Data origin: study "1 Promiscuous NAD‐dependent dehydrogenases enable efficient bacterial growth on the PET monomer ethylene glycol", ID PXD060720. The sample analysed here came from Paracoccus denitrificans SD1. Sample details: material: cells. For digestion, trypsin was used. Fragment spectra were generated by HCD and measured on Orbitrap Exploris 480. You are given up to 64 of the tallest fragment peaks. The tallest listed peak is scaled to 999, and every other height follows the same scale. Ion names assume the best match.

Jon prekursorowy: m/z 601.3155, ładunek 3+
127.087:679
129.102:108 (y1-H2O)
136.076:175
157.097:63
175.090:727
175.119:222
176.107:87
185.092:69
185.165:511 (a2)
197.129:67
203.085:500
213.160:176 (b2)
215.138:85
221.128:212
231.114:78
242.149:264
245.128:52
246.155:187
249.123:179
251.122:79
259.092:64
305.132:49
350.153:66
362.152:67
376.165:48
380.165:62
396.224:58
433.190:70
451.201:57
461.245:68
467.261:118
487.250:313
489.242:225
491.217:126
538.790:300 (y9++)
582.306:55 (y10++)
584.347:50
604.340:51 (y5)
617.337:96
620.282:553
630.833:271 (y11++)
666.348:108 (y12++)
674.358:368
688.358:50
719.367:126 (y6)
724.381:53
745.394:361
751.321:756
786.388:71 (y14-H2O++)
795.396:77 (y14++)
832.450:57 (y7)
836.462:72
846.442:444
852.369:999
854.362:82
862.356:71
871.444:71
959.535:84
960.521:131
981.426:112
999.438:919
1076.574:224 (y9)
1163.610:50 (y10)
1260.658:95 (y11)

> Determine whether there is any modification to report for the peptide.
No, none.

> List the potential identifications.
VIEEAPSPFLDEATRK
Reliability: 0.99

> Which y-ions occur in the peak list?
y5, y6, y7, y9, y10, y11, y12 and y14.

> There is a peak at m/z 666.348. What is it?
m/z 666.348 corresponds to y12++, i.e. the last 12 residues (APSPFLDEATRK), charge 2+.

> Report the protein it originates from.
propionyl-CoA carboxylase (Pden_3684, A1B8A7), residues 238 to 253.

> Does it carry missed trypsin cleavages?
It contains 1, located after R15.